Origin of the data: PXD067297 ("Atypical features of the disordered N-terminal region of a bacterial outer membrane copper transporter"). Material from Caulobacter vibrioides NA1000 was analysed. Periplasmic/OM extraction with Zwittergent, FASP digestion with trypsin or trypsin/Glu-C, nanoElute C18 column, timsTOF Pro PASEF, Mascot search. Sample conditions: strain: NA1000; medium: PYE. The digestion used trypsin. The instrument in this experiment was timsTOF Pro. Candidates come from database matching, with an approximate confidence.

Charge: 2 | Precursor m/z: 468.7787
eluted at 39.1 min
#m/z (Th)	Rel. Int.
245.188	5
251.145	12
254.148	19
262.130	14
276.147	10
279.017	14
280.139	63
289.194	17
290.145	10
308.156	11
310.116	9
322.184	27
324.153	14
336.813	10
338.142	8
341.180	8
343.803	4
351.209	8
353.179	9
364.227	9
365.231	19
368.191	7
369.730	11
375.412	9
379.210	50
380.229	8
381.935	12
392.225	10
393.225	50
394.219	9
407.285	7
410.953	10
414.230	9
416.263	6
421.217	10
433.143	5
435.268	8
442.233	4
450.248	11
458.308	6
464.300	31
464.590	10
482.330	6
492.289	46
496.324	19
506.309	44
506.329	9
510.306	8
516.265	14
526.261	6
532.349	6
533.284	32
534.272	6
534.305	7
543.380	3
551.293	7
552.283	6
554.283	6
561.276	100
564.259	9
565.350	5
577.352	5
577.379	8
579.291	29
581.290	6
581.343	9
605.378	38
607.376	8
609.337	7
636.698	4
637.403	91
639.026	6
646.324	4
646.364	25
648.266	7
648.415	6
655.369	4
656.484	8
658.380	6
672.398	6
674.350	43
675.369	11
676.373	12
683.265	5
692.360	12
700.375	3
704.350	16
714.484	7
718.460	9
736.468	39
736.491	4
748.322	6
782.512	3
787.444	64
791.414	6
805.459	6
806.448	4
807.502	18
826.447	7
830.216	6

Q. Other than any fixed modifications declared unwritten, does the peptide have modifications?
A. No modification to report.

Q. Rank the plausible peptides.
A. EAVAAHILL
Assignment confidence: near certain

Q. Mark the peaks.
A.
- y2, 245.188
- AAH internal, 280.139
- b6++, 290.145
- b4-H2O, 353.179
- VAAH internal, 379.210
- AAHI internal, 393.225
- b8-H2O++, 394.219
- AHIL internal, 435.268
- b5, 442.233
- a6, 551.293
- b6-H2O, 561.276
- b6, 579.291
- y6, 637.403
- b7-H2O, 674.350
- b7, 692.360
- y7, 736.468
- b8-H2O, 787.444
- b8, 805.459
- y8, 807.502